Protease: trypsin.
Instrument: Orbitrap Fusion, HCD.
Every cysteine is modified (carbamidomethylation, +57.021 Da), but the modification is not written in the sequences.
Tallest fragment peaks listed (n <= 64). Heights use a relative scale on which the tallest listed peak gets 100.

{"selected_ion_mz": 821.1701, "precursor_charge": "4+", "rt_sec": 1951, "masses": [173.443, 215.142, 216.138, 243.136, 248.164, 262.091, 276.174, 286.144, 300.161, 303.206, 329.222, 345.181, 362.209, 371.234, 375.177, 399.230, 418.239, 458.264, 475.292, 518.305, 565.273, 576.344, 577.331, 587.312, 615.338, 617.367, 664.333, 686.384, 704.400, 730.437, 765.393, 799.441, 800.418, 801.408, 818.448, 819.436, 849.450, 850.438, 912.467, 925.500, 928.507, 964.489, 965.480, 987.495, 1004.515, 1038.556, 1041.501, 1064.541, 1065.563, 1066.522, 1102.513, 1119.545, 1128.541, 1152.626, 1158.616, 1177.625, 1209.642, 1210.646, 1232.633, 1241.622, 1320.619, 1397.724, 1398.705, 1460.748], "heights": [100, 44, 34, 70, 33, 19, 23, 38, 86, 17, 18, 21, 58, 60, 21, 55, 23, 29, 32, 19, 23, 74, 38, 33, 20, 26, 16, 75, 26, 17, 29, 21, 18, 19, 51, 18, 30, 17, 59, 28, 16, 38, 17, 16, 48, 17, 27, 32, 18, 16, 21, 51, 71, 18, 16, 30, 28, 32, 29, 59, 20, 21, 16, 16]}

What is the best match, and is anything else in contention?
#1 SKLEEVYDNQNIIFKEVLDGENQTLNTK (0.99)

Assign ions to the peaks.
248.16 y2; 362.21 y3; 475.29 y4; 576.34 y5; 704.40 y6; 818.45 y7; 1004.52 y9; 1119.55 y10; 1232.63 y11; 1460.75 y13; 1038.56 y18²⁺; 1065.56 y27³⁺; 216.14 b2; 329.22 b3; 458.26 b4; 587.31 b5; 686.38 b6; 849.45 b7; 964.49 b8; 1320.62 b11; 345.18 y3-NH3; 801.41 y7-NH3; 987.50 y9-NH3; 1102.51 y10-NH3; 765.39 b13-NH3²⁺; 286.14 int. LDG; 371.23 int. KLE; 518.31 int. IFKE
Apparently also in the isolation window: IEGVLSEFTVM(ox)DGVK (2+), giving 243.14 b2; 300.16 b3; 303.21 y3; 399.23 b4; 418.24 y4; 565.27 y5; 912.47 y8; 1041.50 y9; 1128.54 y10; 1241.62 y11; 1397.72 y13